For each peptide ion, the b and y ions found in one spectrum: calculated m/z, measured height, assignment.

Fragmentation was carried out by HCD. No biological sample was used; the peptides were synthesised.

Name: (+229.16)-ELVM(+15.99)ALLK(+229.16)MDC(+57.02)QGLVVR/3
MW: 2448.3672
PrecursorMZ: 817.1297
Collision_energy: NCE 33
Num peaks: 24
175.119 64 y1
274.187 7 y2
359.213 57 b1
472.297 50 b2
543.361 86 y5
571.365 43 b3
671.420 7 y6
686.936 7 b8(2+)
717.892 14 y10(2+)
718.401 14 b4
774.434 21 y11(2+)
789.438 21 b5
809.969 21 b10(2+)
830.976 14 y12(2+)
831.451 100 y7
866.494 29 y13(2+)
946.477 21 y8
982.525 14 b13(2+)
1015.606 14 b7
1039.067 14 b14(2+)
1077.518 29 y9
1138.135 7 b16(2+)
1434.776 14 y10
1660.944 7 y12

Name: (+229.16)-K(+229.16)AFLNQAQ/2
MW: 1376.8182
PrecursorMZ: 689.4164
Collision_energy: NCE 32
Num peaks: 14
147.076 14 y1
218.114 9 y2
346.172 2 y3
459.812 10 b4(2+)
460.215 2 y4
516.834 32 b5(2+)
580.863 100 b6(2+)
587.428 6 b1
616.382 86 b7(2+)
805.534 7 b3
918.618 8 b4
1032.661 11 b5
1160.719 7 b6
1231.756 4 b7

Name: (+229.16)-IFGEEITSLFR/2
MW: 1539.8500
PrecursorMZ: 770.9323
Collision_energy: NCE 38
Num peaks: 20
175.119 80 y1
322.187 14 y2
343.254 100 b1
435.271 8 y3
490.323 29 b2
522.303 12 y4
547.344 11 b3
623.351 10 y5
676.387 28 b4
736.435 25 y6
805.429 74 b5
865.478 17 y7
918.513 23 b6
994.520 6 y8
1019.561 13 b7
1051.542 31 y9
1106.593 16 b8
1198.610 71 y10
1219.677 5 b9
1366.746 10 b10

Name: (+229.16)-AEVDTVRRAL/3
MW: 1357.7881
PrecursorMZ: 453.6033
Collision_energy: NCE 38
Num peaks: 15
132.102 7 y1
203.139 2 y2
301.207 24 b1
307.708 4 y5(2+)
358.232 100 y6(2+)
359.240 12 y3
430.250 86 b2
465.280 10 y8(2+)
500.785 4 b7(2+)
529.318 22 b3
529.801 4 y9(2+)
578.835 1 b8(2+)
644.345 52 b4
715.457 1 y6
745.393 4 b5

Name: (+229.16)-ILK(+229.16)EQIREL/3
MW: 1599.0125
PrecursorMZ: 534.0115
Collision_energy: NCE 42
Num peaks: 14
132.102 9 y1
343.254 36 b1
407.302 39 b3(2+)
417.246 12 y3
456.338 16 b2
471.823 67 b4(2+)
530.330 8 y4
535.852 100 b5(2+)
572.848 20 y7(2+)
592.394 27 b6(2+)
629.390 39 y8(2+)
658.388 20 y5
787.431 11 y6
1144.689 3 y7

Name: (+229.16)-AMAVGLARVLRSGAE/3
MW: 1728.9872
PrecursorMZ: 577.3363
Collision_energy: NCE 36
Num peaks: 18
148.060 51 y1
219.098 16 y2
301.207 18 b1
363.151 7 y4
444.257 7 y8(2+)
500.302 27 b8(2+)
503.285 71 b3
519.252 15 y5
549.836 15 b9(2+)
602.353 24 b4
606.378 22 b10(2+)
632.336 38 y6
649.881 7 y13(2+)
659.375 100 b5
715.401 40 y14(2+)
731.405 45 y7
772.459 24 b6
843.496 11 b7

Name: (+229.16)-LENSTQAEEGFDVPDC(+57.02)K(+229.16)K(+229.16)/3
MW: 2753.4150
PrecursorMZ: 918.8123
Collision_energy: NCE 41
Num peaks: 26
343.254 82 b1
367.270 5 y2(2+)
376.276 72 y1
447.286 77 y3(2+)
472.297 98 b2
504.799 8 y4(2+)
553.326 85 y5(2+)
586.340 90 b3
602.860 43 y6(2+)
660.373 4 y7(2+)
673.372 76 b4
733.534 18 y2
762.418 4 y9(2+)
774.419 76 b5
893.564 57 y3
902.478 84 b6
973.515 48 b7
1008.591 17 y4
1102.558 35 b8
1105.644 100 y5
1204.712 12 y6
1231.600 14 b9
1288.622 10 b10
1319.739 7 y7
1523.829 4 y9
1550.717 15 b12

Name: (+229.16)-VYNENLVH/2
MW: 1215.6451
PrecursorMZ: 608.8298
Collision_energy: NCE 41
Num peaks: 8
156.077 100 y1
255.145 9 y2
329.239 35 b1
492.302 28 b2
606.345 38 b3
735.387 69 b4
849.430 89 b5
962.514 10 b6

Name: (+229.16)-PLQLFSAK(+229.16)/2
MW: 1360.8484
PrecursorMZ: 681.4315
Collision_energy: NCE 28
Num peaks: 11
376.276 74 y1
440.307 89 b2
447.313 40 y2
534.345 85 y3
568.366 100 b3
794.497 82 y5
828.518 50 b5
915.550 25 b6
922.556 45 y6
986.587 22 b7
1035.640 15 y7

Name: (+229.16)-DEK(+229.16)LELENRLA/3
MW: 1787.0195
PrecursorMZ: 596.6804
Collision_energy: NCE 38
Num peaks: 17
203.139 10 y2
345.197 42 b1
359.240 6 y3
416.252 25 b3(2+)
472.794 28 b4(2+)
473.283 63 y4
474.240 14 b2
537.316 100 b5(2+)
593.858 43 b6(2+)
602.326 10 y5
657.901 12 y9(2+)
658.379 49 b7(2+)
715.410 43 y6
722.422 20 y10(2+)
844.452 10 y7
957.536 8 y8
1073.624 1 b5

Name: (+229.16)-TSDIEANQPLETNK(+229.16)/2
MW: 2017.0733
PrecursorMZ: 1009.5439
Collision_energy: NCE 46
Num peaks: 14
331.218 11 b1
376.276 11 y1
418.250 7 b2
490.319 8 y2
533.277 100 b3
591.366 11 y3
646.361 18 b4
720.409 5 y4
775.404 32 b5
833.493 2 y5
846.441 11 b6
930.546 7 y6
960.484 10 b7
1088.542 4 b8